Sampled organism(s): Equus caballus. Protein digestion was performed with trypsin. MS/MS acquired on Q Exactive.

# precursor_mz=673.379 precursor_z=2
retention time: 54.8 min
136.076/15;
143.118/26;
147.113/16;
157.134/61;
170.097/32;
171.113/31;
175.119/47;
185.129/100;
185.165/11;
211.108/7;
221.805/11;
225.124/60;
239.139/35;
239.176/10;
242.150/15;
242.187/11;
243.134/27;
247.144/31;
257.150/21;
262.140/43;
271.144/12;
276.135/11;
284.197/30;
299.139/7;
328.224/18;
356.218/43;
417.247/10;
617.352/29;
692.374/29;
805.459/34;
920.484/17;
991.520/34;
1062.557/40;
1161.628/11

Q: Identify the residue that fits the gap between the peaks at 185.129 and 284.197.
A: The spacing of 99.068 matches valine (V), whose residue mass is 99.068.

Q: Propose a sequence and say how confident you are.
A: IAVAADLFQLER
Confidence: 99%
Also possible: nothing close

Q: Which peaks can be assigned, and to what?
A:
y(1): 175.119
y(3): 417.247
y(5): 692.374
y(6): 805.459
y(7): 920.484
y(8): 991.520
y(9): 1062.557
y(10): 1161.628
b(2): 185.129
b(3): 284.197
a(2): 157.134
int AV-CO: 143.118
int AV: 171.113
int LE-H2O: 225.124
int QL: 242.150
int LE: 243.134
int FQ: 276.135

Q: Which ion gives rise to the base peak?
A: The m/z 185.129 peak is b(2), meaning the first 2 residues (IA), charge 1+.

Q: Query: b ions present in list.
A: b2 and b3.

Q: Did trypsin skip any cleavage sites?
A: There are none.

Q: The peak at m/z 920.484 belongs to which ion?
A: m/z 920.484: y(7), the last 7 residues (DLFQLER), charge 1+.